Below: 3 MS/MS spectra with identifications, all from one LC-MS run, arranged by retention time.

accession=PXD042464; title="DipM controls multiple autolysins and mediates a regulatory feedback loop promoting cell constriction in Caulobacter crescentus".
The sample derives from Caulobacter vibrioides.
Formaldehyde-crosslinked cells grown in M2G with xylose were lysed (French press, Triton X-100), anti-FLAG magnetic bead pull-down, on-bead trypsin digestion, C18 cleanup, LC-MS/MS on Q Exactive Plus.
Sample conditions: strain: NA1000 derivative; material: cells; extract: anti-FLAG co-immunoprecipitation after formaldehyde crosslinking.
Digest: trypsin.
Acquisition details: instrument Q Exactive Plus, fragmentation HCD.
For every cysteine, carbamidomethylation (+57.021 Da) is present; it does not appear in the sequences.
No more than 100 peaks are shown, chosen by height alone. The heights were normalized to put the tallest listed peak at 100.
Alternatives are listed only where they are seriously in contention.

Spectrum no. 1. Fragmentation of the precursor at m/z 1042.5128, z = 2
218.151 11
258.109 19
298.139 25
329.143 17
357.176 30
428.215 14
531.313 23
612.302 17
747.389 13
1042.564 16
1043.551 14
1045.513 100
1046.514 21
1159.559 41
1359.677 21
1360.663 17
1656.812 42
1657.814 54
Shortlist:
1. VAADAPAESLNPSNTN[+0.9840]DVVAK | 85%
2. other | 15%
Peak annotations: 1045.513 (y10) | 1657.814 (y16 isotope) | 1656.812 (y16) | 1159.559 (y11) | 357.176 (b4) | 298.139 (internal-PAE) | 531.313 (y5) | 1359.677 (y13) | 1046.514 (y10 isotope) | 258.109 (internal-AAD) | 329.143 (internal-AADA) | 612.302 (internal-PAESLN) | 428.215 (b5) | 747.389 (y7) | 218.151 (y2)

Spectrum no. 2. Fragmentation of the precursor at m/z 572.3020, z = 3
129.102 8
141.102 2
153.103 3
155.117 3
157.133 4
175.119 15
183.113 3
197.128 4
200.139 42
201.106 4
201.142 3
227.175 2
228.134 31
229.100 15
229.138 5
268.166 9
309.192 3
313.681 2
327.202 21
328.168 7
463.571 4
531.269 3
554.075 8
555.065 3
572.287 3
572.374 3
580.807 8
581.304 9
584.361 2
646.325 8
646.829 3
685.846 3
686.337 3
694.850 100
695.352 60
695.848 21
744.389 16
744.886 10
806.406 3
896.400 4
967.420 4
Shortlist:
1. NLVPMVVEQTSRGER | 90%
Peak annotations: 694.850 (y12++) | 695.352 (y12++ isotope) | 200.139 (a2) | 228.134 (b2) | 695.848 (y12++ 2nd isotope) | 327.202 (b3) | 744.389 (y13++) | 175.119 (y1) | 229.100 (internal-PM) | 744.886 (y13++ isotope) | 581.304 (y10++ isotope) | 580.807 (y10++) | 646.325 (y11++) | 328.168 (internal-VPM) | 229.138 (b2 isotope) | 201.106 (internal-PM-CO) | 463.571 (y12+++) | 197.128 (internal-VP) | 686.337 (y12-NH3++) | 531.269 (y9++) | 646.829 (y11++ isotope) | 685.846 (y12-H2O++) | 201.142 (a2 isotope) | 309.192 (b3-H2O)

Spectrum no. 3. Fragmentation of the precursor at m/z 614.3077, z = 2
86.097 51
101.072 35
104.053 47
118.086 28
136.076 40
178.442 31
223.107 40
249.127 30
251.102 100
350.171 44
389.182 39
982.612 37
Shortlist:
1. SYVLQPYQMV | 85%
2. other | 15%
Peak annotations: 251.102 (b2) | 86.097 (immonium L/I) | 104.053 (immonium M) | 350.171 (b3) | 223.107 (a2) | 136.076 (immonium Y) | 389.182 (internal-QPY) | 101.072 (immonium Q) | 249.127 (y2) | 118.086 (y1)